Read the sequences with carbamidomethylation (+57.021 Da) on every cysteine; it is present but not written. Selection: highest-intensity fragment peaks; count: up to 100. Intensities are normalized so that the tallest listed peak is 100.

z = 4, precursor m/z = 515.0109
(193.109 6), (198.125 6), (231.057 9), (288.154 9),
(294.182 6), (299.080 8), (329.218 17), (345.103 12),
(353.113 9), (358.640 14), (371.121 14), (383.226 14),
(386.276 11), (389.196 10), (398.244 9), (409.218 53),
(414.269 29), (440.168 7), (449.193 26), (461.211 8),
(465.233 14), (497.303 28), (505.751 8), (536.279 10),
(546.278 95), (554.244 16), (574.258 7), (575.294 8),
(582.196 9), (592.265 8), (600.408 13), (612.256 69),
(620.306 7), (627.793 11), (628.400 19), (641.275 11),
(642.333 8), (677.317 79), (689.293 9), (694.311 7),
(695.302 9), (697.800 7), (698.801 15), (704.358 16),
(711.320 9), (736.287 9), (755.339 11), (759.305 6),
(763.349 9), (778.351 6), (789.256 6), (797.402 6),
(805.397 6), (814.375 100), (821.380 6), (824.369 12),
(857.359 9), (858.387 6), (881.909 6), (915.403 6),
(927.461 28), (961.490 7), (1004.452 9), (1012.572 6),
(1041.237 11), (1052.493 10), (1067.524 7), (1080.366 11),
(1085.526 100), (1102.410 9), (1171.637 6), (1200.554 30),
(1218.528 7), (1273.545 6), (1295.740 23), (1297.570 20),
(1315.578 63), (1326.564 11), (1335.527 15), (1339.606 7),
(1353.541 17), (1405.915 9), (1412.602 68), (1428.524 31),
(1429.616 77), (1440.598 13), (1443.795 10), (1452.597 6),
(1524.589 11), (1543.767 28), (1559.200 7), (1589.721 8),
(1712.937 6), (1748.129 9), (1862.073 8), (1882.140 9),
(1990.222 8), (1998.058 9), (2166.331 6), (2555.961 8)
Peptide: KVSVTINDDGTLHMHFSR, secure, 99%
Chemical formula: C88H141N27O28S | Calculated monoisotopic mass: 2056.0160 Da | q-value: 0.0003 | Residues the ladder does not order: K1-V4, T5-I6, G10-T11, F16-R18
Explained peaks:
ion	m/z
y3	409.22
y4	546.28
y5	677.32
y6	814.38
y7	927.46
y9	1085.53
y10	1200.55
y11	1315.58
y12	1429.62
b4	414.27
b6	628.40
y8-18^2	505.75
y9-18	1067.52
y10-17^2	592.27
y11-18	1297.57
y12-17	1412.60
y13-17^2	763.35
b5-18	497.30
a4	386.28
a6	600.41
internal-SVT	288.15
internal-NDD	345.10

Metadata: The sample analysed here came from Mus musculus. Digested with trypsin. Spectra were acquired on timsTOF Pro. Fragments with a clear isotope pattern were recalculated as singly charged ions.